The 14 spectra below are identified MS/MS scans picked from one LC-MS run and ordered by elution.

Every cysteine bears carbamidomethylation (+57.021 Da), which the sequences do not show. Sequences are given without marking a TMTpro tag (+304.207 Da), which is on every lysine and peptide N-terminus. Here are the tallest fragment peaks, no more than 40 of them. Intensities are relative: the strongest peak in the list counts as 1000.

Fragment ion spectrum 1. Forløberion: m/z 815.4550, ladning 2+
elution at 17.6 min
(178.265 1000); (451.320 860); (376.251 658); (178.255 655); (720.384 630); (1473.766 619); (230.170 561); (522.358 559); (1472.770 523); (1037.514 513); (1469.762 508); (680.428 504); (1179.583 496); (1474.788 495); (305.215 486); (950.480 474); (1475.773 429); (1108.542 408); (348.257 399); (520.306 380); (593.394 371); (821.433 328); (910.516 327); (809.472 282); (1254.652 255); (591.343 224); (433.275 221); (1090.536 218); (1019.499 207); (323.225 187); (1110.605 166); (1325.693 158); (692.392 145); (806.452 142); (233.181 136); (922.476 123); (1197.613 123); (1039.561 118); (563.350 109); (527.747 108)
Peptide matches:
1. AGSAETESAAK, probability 99%
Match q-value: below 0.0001; Protein match: Neuromodulin (Gap43, P06837)
Fragment matches: 451.320 y1 | 522.358 y2 | 593.394 y3 | 680.428 y4 | 809.472 y5 | 910.516 y6 | 1039.561 y7 | 1110.605 y8 | 1254.652 y10 | 376.251 b1 | 433.275 b2 | 520.306 b3 | 591.343 b4 | 720.384 b5 | 821.433 b6 | 950.480 b7 | 1037.514 b8 | 1108.542 b9 | 1179.583 b10 | 1019.499 b8-H2O | 1090.536 b9-H2O | 348.257 a1 | 563.350 a4 | 692.392 a5 | 922.476 a7 | 806.452 p-H2O++ | 305.215 intact tag

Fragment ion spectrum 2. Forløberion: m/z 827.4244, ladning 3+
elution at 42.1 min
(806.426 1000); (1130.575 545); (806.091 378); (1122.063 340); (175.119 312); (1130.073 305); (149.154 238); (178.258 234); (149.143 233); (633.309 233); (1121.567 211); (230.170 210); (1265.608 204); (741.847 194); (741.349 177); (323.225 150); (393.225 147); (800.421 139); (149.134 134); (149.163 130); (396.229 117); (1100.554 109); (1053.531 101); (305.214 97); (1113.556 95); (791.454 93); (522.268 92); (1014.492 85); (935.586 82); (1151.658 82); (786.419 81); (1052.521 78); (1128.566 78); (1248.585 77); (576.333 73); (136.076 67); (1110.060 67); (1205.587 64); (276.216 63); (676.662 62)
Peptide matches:
1. M[Oxidation]KDTDSEEEIREAFR, probability 90%
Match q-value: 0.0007
Fragment matches: 175.119 y1 | 393.225 y3 | 522.268 y4 | 791.454 y6 | 396.229 y6++ | 1265.608 y10 | 633.309 y10++ | 741.349 y12++ | 1248.585 y10-NH3 | 935.586 b3-CH4SO | 1151.658 b5-CH4SO | 806.091 p-CH4SO+++ | 305.214 intact tag | 741.847 y12++ iso1 | 806.426 p-CH4SO+++ iso1

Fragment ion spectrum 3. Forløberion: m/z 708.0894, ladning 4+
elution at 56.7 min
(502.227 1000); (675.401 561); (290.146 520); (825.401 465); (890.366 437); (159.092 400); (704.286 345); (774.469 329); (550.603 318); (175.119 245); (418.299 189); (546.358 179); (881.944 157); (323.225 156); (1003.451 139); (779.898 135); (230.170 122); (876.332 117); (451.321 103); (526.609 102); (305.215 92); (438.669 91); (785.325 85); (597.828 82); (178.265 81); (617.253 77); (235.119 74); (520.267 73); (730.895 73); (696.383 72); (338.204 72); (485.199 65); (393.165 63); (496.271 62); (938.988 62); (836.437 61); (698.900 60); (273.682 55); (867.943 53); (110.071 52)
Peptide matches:
1. LQEVPHEGPM[Oxidation]CDLLWSDPDDR, probability 90%
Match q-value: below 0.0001
Fragment matches: 175.119 y1 | 290.146 y2 | 502.227 y4 | 617.253 y5 | 704.286 y6 | 890.366 y7 | 1003.451 y8 | 418.299 b1 | 546.358 b2 | 675.401 b3 | 774.469 b4 | 597.828 b8++ | 485.199 y4-NH3 | 235.119 internal PH | 110.071 H immonium | 159.092 W immonium | 305.215 intact tag

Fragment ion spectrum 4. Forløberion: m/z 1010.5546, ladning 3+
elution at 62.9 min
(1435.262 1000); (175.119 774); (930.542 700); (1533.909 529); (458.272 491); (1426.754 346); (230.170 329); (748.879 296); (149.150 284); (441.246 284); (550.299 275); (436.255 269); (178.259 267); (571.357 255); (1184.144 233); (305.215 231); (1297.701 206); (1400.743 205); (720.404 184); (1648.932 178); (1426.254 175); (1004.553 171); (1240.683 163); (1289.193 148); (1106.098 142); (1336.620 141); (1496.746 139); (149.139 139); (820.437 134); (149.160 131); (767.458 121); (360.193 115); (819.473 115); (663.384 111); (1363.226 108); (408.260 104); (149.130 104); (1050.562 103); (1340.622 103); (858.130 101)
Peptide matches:
1. MNLGVGAYRDDNGKPYVLPSVR, probability 99%
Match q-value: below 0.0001; Protein match: Aspartate aminotransferase, mitochondrial (Got2, P05202)
Fragment matches: 175.119 y1 | 458.272 y4 | 571.357 y5 | 930.542 y8 | 1533.909 y11 | 767.458 y11++ | 1648.932 y12 | 1106.098 y17++ | 1184.144 y19++ | 1240.683 y20++ | 1297.701 y21++ | 436.255 b1 | 550.299 b2 | 663.384 b3 | 720.404 b4 | 819.473 b5 | 1496.746 b11 | 748.879 b11++ | 1050.562 b14++ | 441.246 y4-NH3 | 1289.193 y21-NH3++ | 408.260 a1 | 1004.553 p-H2O+++ | 360.193 internal PYV | 305.215 intact tag

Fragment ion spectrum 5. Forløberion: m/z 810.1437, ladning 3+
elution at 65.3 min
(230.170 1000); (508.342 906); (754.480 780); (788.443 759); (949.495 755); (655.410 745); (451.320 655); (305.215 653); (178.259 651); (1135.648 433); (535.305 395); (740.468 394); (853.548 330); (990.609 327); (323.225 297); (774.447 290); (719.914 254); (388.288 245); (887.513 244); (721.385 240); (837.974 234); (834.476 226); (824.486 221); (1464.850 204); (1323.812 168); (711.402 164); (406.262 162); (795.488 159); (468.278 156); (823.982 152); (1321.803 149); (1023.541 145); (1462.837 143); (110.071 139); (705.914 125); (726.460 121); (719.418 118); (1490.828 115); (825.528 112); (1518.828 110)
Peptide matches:
1. TEWLDGKHVVFGK, probability 99%
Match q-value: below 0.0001; Protein match: Peptidyl-prolyl cis-trans isomerase A (Ppia, P17742)
Fragment matches: 451.320 y1 | 508.342 y2 | 655.410 y3 | 754.480 y4 | 853.548 y5 | 990.609 y6 | 740.468 y8++ | 406.262 b1 | 535.305 b2 | 721.385 b3 | 834.476 b4 | 949.495 b5 | 719.914 b7++ | 788.443 b8++ | 837.974 b9++ | 887.513 b10++ | 711.402 b7-NH3++ | 726.460 internal GKHV | 110.071 H immonium | 305.215 intact tag

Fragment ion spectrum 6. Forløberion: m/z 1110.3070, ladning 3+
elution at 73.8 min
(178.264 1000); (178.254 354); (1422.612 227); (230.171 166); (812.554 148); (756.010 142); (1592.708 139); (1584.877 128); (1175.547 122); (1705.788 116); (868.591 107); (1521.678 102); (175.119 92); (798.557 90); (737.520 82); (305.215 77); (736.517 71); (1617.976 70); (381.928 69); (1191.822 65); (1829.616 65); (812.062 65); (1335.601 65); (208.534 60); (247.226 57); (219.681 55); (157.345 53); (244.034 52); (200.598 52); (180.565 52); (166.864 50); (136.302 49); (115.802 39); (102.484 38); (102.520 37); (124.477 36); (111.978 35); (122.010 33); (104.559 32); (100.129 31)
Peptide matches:
1. KLVKEIIAVSCGPSQCQETIR, probability 90%
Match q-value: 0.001
Fragment matches: 175.119 y1 | 1175.547 y10 | 1422.612 y12 | 1521.678 y13 | 1592.708 y14 | 1705.788 y15 | 737.520 b1 | 756.010 b5++ | 812.554 b6++ | 305.215 intact tag

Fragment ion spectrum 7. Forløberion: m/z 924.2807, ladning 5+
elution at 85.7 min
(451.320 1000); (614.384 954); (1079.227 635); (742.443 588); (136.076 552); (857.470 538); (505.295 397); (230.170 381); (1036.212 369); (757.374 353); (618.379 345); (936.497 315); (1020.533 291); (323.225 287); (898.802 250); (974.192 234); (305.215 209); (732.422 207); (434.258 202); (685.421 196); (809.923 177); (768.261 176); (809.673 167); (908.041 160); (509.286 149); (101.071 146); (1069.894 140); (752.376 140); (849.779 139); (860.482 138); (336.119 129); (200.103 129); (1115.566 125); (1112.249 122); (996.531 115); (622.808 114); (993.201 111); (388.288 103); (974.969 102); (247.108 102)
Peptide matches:
1. EAINQGM[Oxidation]DEELERDEKVFLLGEEVAQYDGAYK, probability 90%
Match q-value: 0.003; Protein match: Pyruvate dehydrogenase E1 component subunit beta, mitochondrial (Pdhb, Q9D051)
Fragment matches: 451.320 y1 | 614.384 y2 | 685.421 y3 | 742.443 y4 | 857.470 y5 | 1020.533 y6 | 434.258 b1 | 505.295 b2 | 618.379 b3 | 732.422 b4 | 860.482 b5 | 1115.566 b8-CH4SO | 200.103 internal AQ | 336.119 internal YDG | 101.071 Q immonium | 136.076 Y immonium | 305.215 intact tag

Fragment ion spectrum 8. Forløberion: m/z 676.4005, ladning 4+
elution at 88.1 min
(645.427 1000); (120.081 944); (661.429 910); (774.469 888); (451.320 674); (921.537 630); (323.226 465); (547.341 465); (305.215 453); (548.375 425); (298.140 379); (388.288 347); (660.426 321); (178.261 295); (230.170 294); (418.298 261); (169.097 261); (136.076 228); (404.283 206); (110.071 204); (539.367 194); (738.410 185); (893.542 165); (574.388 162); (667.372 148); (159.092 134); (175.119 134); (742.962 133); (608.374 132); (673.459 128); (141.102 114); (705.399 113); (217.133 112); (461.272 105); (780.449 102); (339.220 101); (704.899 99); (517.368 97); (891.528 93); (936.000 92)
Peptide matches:
1. IEINFPAEYPFKPPK, probability 99%
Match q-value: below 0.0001; Protein match: Ubiquitin-conjugating enzyme E2 L3 (Ube2l3, P68037)
Fragment matches: 451.320 y1 | 548.375 y2 | 645.427 y3 | 539.367 y4++ | 661.429 y6++ | 742.962 y7++ | 891.528 y10++ | 418.298 b1 | 547.341 b2 | 660.426 b3 | 774.469 b4 | 921.537 b5 | 893.542 a5 | 141.102 internal PA-CO | 169.097 internal PA | 298.140 internal PAE | 120.081 F immonium | 136.076 Y immonium | 305.215 intact tag

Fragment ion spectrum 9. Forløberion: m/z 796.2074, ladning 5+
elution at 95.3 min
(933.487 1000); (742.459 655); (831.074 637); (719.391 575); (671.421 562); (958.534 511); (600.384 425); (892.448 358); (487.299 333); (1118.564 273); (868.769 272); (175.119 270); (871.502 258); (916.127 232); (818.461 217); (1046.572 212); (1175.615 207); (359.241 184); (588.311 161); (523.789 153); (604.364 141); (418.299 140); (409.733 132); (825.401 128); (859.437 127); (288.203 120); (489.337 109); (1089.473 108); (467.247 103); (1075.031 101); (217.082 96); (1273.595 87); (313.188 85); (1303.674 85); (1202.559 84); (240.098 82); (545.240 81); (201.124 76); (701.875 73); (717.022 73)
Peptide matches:
1. LADDVDLEQVANETHGHVGADLAALCSEAALQAIR, probability 99%
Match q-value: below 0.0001; Protein match: Transitional endoplasmic reticulum ATPase (Vcp, Q01853)
Fragment matches: 175.119 y1 | 288.203 y2 | 359.241 y3 | 487.299 y4 | 600.384 y5 | 671.421 y6 | 742.459 y7 | 871.502 y8 | 958.534 y9 | 1118.564 y10 | 418.299 b1 | 489.337 b2 | 604.364 b3 | 719.391 b4 | 818.461 b5 | 933.487 b6 | 1046.572 b7 | 1175.615 b8 | 1303.674 b9 | 1075.031 b17++ | 717.022 b17+++ | 831.074 b21+++ | 868.769 b22+++ | 892.448 b23+++ | 916.127 b24+++ | 217.082 internal SE | 313.188 internal ALQ

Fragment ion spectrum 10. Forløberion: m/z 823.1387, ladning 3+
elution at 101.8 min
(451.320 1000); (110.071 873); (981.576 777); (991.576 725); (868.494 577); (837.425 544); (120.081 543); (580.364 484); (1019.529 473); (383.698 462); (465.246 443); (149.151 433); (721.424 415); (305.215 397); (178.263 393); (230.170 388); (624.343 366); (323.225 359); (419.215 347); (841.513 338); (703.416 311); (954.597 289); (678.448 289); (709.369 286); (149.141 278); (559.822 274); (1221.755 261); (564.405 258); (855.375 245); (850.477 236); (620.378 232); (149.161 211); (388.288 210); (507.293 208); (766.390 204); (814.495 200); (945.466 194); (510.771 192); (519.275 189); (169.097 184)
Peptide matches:
1. CPFGALSIVNLPSNLEK, probability 90%
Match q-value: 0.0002; Protein match: ATP-binding cassette sub-family E member 1 (Abce1, P61222)
Fragment matches: 451.320 y1 | 580.364 y2 | 991.576 y6 | 465.246 b1 | 709.369 b3 | 766.390 b4 | 837.425 b5 | 1019.529 b7-H2O | 120.081 F immonium | 305.215 intact tag

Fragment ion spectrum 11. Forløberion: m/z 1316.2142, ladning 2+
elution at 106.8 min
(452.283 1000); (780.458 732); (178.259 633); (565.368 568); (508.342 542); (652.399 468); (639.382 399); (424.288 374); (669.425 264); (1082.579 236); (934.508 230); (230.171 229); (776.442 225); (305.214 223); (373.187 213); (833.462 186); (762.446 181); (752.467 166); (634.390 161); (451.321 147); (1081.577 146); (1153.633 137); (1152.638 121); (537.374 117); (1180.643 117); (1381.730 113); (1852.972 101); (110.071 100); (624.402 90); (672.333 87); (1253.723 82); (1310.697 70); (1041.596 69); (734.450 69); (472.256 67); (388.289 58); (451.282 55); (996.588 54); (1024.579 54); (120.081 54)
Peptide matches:
1. FLSQPFQVAEVFTGHMGK, probability 99%
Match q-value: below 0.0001; Protein match: ATP synthase F(1) complex catalytic subunit beta, mitochondrial (Atp5f1b, P56480)
Fragment matches: 451.321 y1 | 508.342 y2 | 639.382 y3 | 776.442 y4 | 833.462 y5 | 934.508 y6 | 1081.577 y7 | 1180.643 y8 | 452.283 b1 | 565.368 b2 | 652.399 b3 | 780.458 b4 | 1024.579 b6 | 1152.638 b7 | 634.390 b3-H2O | 762.446 b4-H2O | 424.288 a1 | 537.374 a2 | 624.402 a3 | 752.467 a4 | 996.588 a6 | 373.187 internal QPF | 472.256 internal PFQV | 672.333 internal PFQVAE | 110.071 H immonium | 120.081 F immonium | 305.214 intact tag | 1153.633 b7 iso1

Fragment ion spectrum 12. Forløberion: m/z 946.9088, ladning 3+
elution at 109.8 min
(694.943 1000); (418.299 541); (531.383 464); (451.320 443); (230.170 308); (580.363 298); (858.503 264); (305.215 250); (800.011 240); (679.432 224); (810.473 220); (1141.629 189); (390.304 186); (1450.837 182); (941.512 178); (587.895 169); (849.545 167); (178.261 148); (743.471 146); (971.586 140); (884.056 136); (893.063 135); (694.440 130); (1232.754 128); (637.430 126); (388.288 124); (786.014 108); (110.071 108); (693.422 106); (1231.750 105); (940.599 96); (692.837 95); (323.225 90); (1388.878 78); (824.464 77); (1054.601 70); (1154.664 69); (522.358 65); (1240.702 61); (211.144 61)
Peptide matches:
1. ILPNKVDPLVSLMMVEK, probability 99%
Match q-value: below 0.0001; Protein match: 26S proteasome regulatory subunit 8 (Psmc5, P62196)
Fragment matches: 451.320 y1 | 580.363 y2 | 679.432 y3 | 810.473 y4 | 941.512 y5 | 1054.601 y6 | 1141.629 y7 | 1240.702 y8 | 1450.837 y10 | 1154.664 y15++ | 418.299 b1 | 531.383 b2 | 587.895 b5++ | 637.430 b6++ | 1388.878 b7 | 694.943 b7++ | 743.471 b8++ | 800.011 b9++ | 849.545 b10++ | 893.063 b11++ | 824.464 y12-NH3++ | 884.056 b11-H2O++ | 940.599 b12-H2O++ | 390.304 a1 | 211.144 internal LP | 858.503 internal PNKVD | 305.215 intact tag

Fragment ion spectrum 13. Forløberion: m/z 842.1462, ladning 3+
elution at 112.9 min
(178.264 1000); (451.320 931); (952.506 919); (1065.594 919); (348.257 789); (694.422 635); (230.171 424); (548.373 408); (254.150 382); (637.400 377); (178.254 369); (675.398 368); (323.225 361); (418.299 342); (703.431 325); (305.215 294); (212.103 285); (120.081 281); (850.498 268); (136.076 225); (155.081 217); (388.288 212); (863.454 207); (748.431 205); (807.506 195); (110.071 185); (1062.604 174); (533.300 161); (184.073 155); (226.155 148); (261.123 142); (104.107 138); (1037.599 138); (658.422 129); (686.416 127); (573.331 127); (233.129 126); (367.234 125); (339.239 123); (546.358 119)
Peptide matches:
1. LQEYNIPGVIQSAIGWK, probability 90%
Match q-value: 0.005; Protein match: Phosphatidate cytidylyltransferase 2 (Cds2, Q99L43)
Fragment matches: 451.320 y1 | 637.400 y2 | 694.422 y3 | 807.506 y4 | 418.299 b1 | 546.358 b2 | 675.398 b3 | 952.506 b5 | 1065.594 b6 | 1037.599 a6 | 254.150 internal PGV | 367.234 internal IPGV | 136.076 Y immonium | 305.215 intact tag

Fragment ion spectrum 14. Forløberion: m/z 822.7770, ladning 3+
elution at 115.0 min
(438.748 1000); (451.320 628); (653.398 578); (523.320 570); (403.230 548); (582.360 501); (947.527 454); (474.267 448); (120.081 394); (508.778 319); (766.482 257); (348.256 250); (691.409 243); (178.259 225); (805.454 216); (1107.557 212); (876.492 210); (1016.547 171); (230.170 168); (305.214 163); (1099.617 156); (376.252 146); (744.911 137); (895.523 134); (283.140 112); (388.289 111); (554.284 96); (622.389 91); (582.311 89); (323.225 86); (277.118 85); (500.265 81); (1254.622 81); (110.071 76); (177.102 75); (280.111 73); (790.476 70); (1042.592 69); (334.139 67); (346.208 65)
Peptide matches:
1. AFPANAACFLGFEIAMK, probability 99%
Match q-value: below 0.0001; Protein match: Mitochondrial carnitine/acylcarnitine carrier protein (Slc25a20, Q9Z2Z6)
Fragment matches: 451.320 y1 | 582.360 y2 | 653.398 y3 | 766.482 y4 | 895.523 y5 | 1042.592 y6 | 1099.617 y7 | 376.252 b1 | 523.320 b2 | 691.409 b4 | 805.454 b5 | 876.492 b6 | 947.527 b7 | 1107.557 b8 | 1254.622 b9 | 348.256 a1 | 277.118 internal FE | 283.140 internal PAN | 334.139 internal GFE | 120.081 F immonium | 305.214 intact tag

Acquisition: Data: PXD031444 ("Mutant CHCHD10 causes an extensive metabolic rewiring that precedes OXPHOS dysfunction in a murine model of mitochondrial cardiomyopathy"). This sample is of Mus musculus origin. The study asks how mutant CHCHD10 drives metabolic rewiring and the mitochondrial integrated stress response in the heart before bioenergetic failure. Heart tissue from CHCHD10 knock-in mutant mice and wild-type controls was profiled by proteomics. Conditions of this sample: material: heart. The digesting enzyme was trypsin. The mass spectrometer used was Orbitrap Fusion Lumos, with HCD as the fragmentation method.